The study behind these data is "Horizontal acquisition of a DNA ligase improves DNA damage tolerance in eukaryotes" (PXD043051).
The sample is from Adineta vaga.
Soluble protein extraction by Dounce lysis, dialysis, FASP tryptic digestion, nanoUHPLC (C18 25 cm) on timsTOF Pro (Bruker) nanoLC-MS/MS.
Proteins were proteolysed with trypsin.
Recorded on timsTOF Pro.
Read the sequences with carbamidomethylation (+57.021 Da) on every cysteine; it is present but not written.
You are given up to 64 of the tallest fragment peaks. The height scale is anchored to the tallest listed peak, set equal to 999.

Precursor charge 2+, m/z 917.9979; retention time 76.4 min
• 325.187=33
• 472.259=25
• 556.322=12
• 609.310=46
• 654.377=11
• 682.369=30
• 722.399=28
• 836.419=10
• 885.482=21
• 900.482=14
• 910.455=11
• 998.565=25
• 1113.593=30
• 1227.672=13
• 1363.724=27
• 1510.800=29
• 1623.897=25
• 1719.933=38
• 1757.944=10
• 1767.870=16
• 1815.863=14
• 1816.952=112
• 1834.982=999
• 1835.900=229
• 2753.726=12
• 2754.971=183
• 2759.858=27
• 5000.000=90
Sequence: NPLFHLDLTIDQVGPR (0.99)
PTMs: none | Calculated mass: 1833.9737 Da | Share of listed intensity explained: 63% | Backbone bonds with an ion: 8 of 15 | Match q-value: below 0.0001 | Residues whose order the peaks leave open: N1-P2, T9-D11, Q12-R16
Interpreted peaks: 325.19 (b3), 472.26 (b4), 556.32 (y5), 609.31 (b5), 682.37 (y12^2), 722.40 (b6), 885.48 (y8), 998.57 (y9), 1113.59 (y10), 1363.72 (y12), 1510.80 (y13), 1623.90 (y14), 1834.98 (prec)